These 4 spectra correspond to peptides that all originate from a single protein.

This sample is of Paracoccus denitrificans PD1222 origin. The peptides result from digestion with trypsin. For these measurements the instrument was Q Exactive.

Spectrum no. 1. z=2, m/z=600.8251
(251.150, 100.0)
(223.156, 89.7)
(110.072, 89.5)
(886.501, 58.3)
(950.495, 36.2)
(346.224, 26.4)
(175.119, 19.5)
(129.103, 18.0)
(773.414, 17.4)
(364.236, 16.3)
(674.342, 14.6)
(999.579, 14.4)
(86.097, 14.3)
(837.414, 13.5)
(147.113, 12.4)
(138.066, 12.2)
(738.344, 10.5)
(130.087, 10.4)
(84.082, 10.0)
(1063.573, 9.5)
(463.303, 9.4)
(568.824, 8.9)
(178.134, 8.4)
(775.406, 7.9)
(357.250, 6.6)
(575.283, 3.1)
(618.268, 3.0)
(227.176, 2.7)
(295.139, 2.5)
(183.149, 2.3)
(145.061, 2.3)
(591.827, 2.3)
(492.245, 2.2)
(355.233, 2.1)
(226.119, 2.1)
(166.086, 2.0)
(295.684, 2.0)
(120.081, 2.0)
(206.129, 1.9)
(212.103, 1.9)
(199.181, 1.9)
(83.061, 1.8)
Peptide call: HLLVVM(ox)TSER (99%)
Fragment matches:
(251.150, 100.0) "b2"
(223.156, 89.7) "a2"
(110.072, 89.5) "imm(H)"
(886.501, 58.3) "y8-CH4SO"
(950.495, 36.2) "y8"
(346.224, 26.4) "b3-H2O"
(175.119, 19.5) "y1"
(129.103, 18.0) "n/a"
(773.414, 17.4) "y7-CH4SO"
(364.236, 16.3) "b3"
(674.342, 14.6) "n/a"
(999.579, 14.4) "y9-CH4SO"
(86.097, 14.3) "imm(L/I)"
(837.414, 13.5) "y7"
(147.113, 12.4) "n/a"
(138.066, 12.2) "n/a"
(738.344, 10.5) "y6"
(130.087, 10.4) "n/a"
(84.082, 10.0) "n/a"
(1063.573, 9.5) "y9"
(463.303, 9.4) "b4"
(568.824, 8.9) "parent-CH4SO++"
(178.134, 8.4) "n/a"
(775.406, 7.9) "n/a"
(357.250, 6.6) "n/a"
(575.283, 3.1) "y5-CH4SO"
(618.268, 3.0) "n/a"
(227.176, 2.7) "int LL"
(295.139, 2.5) "n/a"
(183.149, 2.3) "n/a"
(145.061, 2.3) "n/a"
(591.827, 2.3) "parent-H2O++"
(492.245, 2.2) "y4"
(355.233, 2.1) "n/a"
(226.119, 2.1) "n/a"
(166.086, 2.0) "n/a"
(295.684, 2.0) "n/a"
(120.081, 2.0) "n/a"
(206.129, 1.9) "n/a"
(212.103, 1.9) "n/a"
(199.181, 1.9) "int LL-CO"
(83.061, 1.8) "n/a"

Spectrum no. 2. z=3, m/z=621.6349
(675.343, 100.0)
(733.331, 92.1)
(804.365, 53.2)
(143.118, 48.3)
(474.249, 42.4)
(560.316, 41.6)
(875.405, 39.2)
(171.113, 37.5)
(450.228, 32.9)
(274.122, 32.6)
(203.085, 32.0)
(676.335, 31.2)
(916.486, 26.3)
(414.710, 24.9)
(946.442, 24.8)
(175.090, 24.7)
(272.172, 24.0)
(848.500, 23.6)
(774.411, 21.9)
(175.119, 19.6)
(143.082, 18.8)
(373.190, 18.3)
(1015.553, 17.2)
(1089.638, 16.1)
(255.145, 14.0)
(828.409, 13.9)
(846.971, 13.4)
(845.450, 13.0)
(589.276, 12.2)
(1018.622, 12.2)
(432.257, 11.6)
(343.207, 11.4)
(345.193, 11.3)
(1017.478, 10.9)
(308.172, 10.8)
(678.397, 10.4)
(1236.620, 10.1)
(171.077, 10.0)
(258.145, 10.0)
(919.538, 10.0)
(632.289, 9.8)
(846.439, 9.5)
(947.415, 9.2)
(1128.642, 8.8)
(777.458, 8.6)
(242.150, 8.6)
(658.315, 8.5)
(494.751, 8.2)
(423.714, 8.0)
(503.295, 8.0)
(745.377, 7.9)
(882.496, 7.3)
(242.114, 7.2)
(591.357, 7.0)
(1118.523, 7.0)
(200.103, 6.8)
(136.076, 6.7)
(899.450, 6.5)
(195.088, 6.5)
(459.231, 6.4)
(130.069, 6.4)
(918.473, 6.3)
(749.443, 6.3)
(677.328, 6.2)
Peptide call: MAAVMAGLTAAAAGSDMAPR (99%)
Fragment matches:
(675.343, 100.0) "n/a"
(733.331, 92.1) "y7"
(804.365, 53.2) "y8"
(143.118, 48.3) "int AV-CO"
(474.249, 42.4) "y4"
(560.316, 41.6) "n/a"
(875.405, 39.2) "y9"
(171.113, 37.5) "int AV"
(450.228, 32.9) "n/a"
(274.122, 32.6) "b3"
(203.085, 32.0) "b2"
(676.335, 31.2) "n/a"
(916.486, 26.3) "n/a"
(414.710, 24.9) "n/a"
(946.442, 24.8) "y10"
(175.090, 24.7) "a2"
(272.172, 24.0) "y2"
(848.500, 23.6) "n/a"
(774.411, 21.9) "n/a"
(175.119, 19.6) "y1"
(143.082, 18.8) "int AA"
(373.190, 18.3) "b4"
(1015.553, 17.2) "n/a"
(1089.638, 16.1) "n/a"
(255.145, 14.0) "y2-NH3"
(828.409, 13.9) "b9-H2O"
(846.971, 13.4) "n/a"
(845.450, 13.0) "n/a"
(589.276, 12.2) "y5"
(1018.622, 12.2) "n/a"
(432.257, 11.6) "n/a"
(343.207, 11.4) "y3"
(345.193, 11.3) "a4"
(1017.478, 10.9) "y11"
(308.172, 10.8) "n/a"
(678.397, 10.4) "n/a"
(1236.620, 10.1) "n/a"
(171.077, 10.0) "n/a"
(258.145, 10.0) "n/a"
(919.538, 10.0) "n/a"
(632.289, 9.8) "b7"
(846.439, 9.5) "n/a"
(947.415, 9.2) "n/a"
(1128.642, 8.8) "n/a"
(777.458, 8.6) "n/a"
(242.150, 8.6) "int AAV"
(658.315, 8.5) "n/a"
(494.751, 8.2) "n/a"
(423.714, 8.0) "n/a"
(503.295, 8.0) "n/a"
(745.377, 7.9) "b8"
(882.496, 7.3) "n/a"
(242.114, 7.2) "n/a"
(591.357, 7.0) "n/a"
(1118.523, 7.0) "y12"
(200.103, 6.8) "int AAG"
(136.076, 6.7) "n/a"
(899.450, 6.5) "b10-H2O"
(195.088, 6.5) "n/a"
(459.231, 6.4) "n/a"
(130.069, 6.4) "n/a"
(918.473, 6.3) "n/a"
(749.443, 6.3) "n/a"
(677.328, 6.2) "n/a"

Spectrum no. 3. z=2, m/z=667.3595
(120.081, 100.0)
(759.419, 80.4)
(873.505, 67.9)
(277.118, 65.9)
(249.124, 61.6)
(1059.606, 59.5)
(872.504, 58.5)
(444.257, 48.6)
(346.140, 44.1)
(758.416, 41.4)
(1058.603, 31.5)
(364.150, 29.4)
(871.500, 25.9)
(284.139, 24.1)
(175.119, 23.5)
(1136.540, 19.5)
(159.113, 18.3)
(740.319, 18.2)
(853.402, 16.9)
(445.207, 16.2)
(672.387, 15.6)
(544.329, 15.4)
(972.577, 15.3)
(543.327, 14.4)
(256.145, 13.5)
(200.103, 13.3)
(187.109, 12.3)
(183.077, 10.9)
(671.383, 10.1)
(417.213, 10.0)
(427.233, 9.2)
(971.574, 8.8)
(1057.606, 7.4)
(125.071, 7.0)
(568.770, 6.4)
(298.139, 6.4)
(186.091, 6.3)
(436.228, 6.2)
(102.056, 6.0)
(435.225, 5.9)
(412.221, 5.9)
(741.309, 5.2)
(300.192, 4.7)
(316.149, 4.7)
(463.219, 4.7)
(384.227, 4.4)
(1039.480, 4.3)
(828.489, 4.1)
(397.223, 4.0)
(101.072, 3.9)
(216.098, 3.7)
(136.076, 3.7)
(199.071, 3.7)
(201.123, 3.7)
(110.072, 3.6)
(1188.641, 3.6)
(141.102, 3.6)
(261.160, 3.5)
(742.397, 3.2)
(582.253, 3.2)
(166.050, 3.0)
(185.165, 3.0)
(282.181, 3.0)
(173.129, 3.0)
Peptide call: FESVISQVPTAR (99%)
Fragment matches:
(120.081, 100.0) "imm(F)"
(759.419, 80.4) "n/a"
(873.505, 67.9) "n/a"
(277.118, 65.9) "b2"
(249.124, 61.6) "a2"
(1059.606, 59.5) "n/a"
(872.504, 58.5) "n/a"
(444.257, 48.6) "y4"
(346.140, 44.1) "b3-H2O"
(758.416, 41.4) "y7"
(1058.603, 31.5) "n/a"
(364.150, 29.4) "b3"
(871.500, 25.9) "y8"
(284.139, 24.1) "n/a"
(175.119, 23.5) "y1"
(1136.540, 19.5) "n/a"
(159.113, 18.3) "int SV-CO"
(740.319, 18.2) "n/a"
(853.402, 16.9) "n/a"
(445.207, 16.2) "b4-H2O"
(672.387, 15.6) "n/a"
(544.329, 15.4) "n/a"
(972.577, 15.3) "n/a"
(543.327, 14.4) "y5"
(256.145, 13.5) "n/a"
(200.103, 13.3) "n/a"
(187.109, 12.3) "int SV"
(183.077, 10.9) "n/a"
(671.383, 10.1) "y6"
(417.213, 10.0) "n/a"
(427.233, 9.2) "y4-NH3"
(971.574, 8.8) "n/a"
(1057.606, 7.4) "y10"
(125.071, 7.0) "n/a"
(568.770, 6.4) "n/a"
(298.139, 6.4) "int ESV-H2O"
(186.091, 6.3) "n/a"
(436.228, 6.2) "n/a"
(102.056, 6.0) "imm(E)"
(435.225, 5.9) "a4"
(412.221, 5.9) "int SQVP"
(741.309, 5.2) "n/a"
(300.192, 4.7) "int SVI"
(316.149, 4.7) "int ESV"
(463.219, 4.7) "b4"
(384.227, 4.4) "n/a"
(1039.480, 4.3) "n/a"
(828.489, 4.1) "n/a"
(397.223, 4.0) "n/a"
(101.072, 3.9) "imm(Q)"
(216.098, 3.7) "int SQ"
(136.076, 3.7) "n/a"
(199.071, 3.7) "n/a"
(201.123, 3.7) "int IS"
(110.072, 3.6) "n/a"
(1188.641, 3.6) "n/a"
(141.102, 3.6) "n/a"
(261.160, 3.5) "n/a"
(742.397, 3.2) "n/a"
(582.253, 3.2) "n/a"
(166.050, 3.0) "n/a"
(185.165, 3.0) "n/a"
(282.181, 3.0) "int SVI-H2O"
(173.129, 3.0) "int IS-CO"

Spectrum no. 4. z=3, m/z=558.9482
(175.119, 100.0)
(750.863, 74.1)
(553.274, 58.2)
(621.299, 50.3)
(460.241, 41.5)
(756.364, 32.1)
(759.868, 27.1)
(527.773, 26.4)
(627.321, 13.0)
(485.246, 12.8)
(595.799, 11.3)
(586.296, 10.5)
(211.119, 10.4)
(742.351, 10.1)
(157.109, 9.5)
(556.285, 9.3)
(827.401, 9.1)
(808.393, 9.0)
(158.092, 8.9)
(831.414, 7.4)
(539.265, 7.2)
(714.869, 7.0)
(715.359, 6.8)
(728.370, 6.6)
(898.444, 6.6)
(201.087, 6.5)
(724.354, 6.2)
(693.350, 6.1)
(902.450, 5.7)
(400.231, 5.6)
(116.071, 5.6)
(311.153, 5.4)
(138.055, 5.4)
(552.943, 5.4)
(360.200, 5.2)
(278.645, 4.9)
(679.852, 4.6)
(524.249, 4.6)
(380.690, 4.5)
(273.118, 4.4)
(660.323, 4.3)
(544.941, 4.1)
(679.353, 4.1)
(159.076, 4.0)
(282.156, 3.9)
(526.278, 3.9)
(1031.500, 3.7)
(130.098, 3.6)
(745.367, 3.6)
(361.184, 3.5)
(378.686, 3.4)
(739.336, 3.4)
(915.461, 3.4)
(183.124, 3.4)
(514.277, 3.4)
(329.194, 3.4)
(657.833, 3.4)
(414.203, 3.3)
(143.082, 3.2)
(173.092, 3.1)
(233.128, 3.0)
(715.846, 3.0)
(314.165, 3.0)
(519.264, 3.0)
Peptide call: RAQEAAEAARPYADR (99%)
Fragment matches:
(175.119, 100.0) "y1"
(750.863, 74.1) "b14++"
(553.274, 58.2) "parent-NH3+++"
(621.299, 50.3) "y5"
(460.241, 41.5) "y8++"
(756.364, 32.1) "b7"
(759.868, 27.1) "y14++"
(527.773, 26.4) "b10++"
(627.321, 13.0) "b6"
(485.246, 12.8) "b4"
(595.799, 11.3) "y11++"
(586.296, 10.5) "n/a"
(211.119, 10.4) "b2-NH3"
(742.351, 10.1) "b14-NH3++"
(157.109, 9.5) "y1-H2O"
(556.285, 9.3) "b5"
(827.401, 9.1) "b8"
(808.393, 9.0) "n/a"
(158.092, 8.9) "y1-NH3"
(831.414, 7.4) "y7-NH3"
(539.265, 7.2) "n/a"
(714.869, 7.0) "n/a"
(715.359, 6.8) "n/a"
(728.370, 6.6) "a7"
(898.444, 6.6) "b9"
(201.087, 6.5) "int EA"
(724.354, 6.2) "y13++"
(693.350, 6.1) "b13++"
(902.450, 5.7) "y8-NH3"
(400.231, 5.6) "n/a"
(116.071, 5.6) "n/a"
(311.153, 5.4) "y5++"
(138.055, 5.4) "n/a"
(552.943, 5.4) "parent-H2O+++"
(360.200, 5.2) "n/a"
(278.645, 4.9) "b5++"
(679.852, 4.6) "n/a"
(524.249, 4.6) "y4"
(380.690, 4.5) "y6-NH3++"
(273.118, 4.4) "y2-NH3"
(660.323, 4.3) "y12++"
(544.941, 4.1) "n/a"
(679.353, 4.1) "n/a"
(159.076, 4.0) "n/a"
(282.156, 3.9) "n/a"
(526.278, 3.9) "n/a"
(1031.500, 3.7) "y9-NH3"
(130.098, 3.6) "n/a"
(745.367, 3.6) "n/a"
(361.184, 3.5) "y3"
(378.686, 3.4) "b7++"
(739.336, 3.4) "b7-NH3"
(915.461, 3.4) "n/a"
(183.124, 3.4) "n/a"
(514.277, 3.4) "n/a"
(329.194, 3.4) "n/a"
(657.833, 3.4) "b12++"
(414.203, 3.3) "b8++"
(143.082, 3.2) "int AA"
(173.092, 3.1) "int EA-CO"
(233.128, 3.0) "n/a"
(715.846, 3.0) "n/a"
(314.165, 3.0) "b6++"
(519.264, 3.0) "b10-NH3++"

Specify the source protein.
ATP synthase gamma chain (atpG, A1B8N9).

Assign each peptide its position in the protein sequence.
RAQEAAEAARPYADR (34-48), MAAVMAGLTAAAAGSDMAPR (49-68), HLLVVMTSER (79-88), FESVISQVPTAR (180-191).

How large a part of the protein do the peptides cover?
20% of the sequence (57 out of 290 residues).